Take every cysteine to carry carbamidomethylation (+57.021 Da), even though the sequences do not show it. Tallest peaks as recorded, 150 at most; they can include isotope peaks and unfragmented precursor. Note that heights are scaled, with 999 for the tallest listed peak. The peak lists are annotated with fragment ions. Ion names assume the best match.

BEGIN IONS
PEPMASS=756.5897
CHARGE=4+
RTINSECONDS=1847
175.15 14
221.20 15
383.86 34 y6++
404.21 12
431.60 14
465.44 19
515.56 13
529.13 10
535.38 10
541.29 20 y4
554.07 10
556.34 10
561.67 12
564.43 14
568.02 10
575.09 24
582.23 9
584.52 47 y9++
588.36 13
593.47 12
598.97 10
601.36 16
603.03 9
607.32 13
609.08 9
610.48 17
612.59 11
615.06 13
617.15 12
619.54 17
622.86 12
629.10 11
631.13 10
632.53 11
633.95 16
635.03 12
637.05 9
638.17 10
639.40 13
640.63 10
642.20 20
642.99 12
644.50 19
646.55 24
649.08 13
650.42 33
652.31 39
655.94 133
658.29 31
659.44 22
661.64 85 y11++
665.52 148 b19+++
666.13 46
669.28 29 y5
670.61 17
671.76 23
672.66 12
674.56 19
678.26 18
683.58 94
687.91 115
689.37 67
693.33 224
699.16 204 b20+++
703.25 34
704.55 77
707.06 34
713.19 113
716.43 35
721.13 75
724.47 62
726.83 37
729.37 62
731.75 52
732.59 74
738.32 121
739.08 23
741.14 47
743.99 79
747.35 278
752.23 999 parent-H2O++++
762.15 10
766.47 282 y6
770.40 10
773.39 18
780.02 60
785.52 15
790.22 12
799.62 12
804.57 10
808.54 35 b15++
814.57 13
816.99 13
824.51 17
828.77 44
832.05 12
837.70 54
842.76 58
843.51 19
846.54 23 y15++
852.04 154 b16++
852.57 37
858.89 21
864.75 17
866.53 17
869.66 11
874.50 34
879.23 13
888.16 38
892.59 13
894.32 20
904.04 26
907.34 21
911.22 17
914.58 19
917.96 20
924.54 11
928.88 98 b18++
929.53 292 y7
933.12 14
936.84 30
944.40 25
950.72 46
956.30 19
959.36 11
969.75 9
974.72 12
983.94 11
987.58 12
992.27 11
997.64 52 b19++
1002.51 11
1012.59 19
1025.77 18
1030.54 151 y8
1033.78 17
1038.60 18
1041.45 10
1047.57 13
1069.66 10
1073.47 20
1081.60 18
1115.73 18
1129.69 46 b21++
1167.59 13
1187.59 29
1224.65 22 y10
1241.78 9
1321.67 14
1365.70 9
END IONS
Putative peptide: CDNCRRPGAASSPEGSPGHTYPQHTQR (prob. 99%)
PTMs: only the fixed ones
Backbone bonds with an ion: 10 of 26
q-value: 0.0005
Order not shown by the fragments: C1-S12, P13-G15, H24-R27

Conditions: Taxon: Pogona vitticeps. Digestion protease: trypsin. The data come from Orbitrap Fusion Lumos. MS2 resolution: low (0.5 m/z tolerance).